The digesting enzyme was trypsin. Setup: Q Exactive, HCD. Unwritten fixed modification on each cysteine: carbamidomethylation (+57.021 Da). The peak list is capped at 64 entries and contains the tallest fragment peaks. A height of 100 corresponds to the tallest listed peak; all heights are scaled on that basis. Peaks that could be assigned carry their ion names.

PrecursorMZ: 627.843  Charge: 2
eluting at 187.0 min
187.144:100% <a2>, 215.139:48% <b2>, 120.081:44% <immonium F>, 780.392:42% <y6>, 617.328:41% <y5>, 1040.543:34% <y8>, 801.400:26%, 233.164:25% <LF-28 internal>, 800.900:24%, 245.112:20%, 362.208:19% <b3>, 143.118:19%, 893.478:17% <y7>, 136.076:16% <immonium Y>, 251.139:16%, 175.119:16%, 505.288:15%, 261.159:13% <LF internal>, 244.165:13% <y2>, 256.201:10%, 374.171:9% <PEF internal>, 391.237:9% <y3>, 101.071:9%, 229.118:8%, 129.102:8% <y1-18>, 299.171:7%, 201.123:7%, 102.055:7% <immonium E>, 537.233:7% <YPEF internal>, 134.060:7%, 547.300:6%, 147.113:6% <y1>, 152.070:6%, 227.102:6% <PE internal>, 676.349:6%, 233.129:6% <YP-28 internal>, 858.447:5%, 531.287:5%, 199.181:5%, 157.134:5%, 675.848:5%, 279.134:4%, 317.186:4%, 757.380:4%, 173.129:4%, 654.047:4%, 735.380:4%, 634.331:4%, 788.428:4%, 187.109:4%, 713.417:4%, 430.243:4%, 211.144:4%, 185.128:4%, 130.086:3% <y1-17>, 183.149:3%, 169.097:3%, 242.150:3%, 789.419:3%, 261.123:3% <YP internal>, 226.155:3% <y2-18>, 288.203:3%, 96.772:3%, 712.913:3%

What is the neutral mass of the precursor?
That works out to 1253.671 Da: (m/z − 1.00728) × 2.

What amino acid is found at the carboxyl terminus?
Lysine (K).

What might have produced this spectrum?
TLFIYPEFPK
Probability correct: 0.99

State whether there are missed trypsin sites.
No missed sites.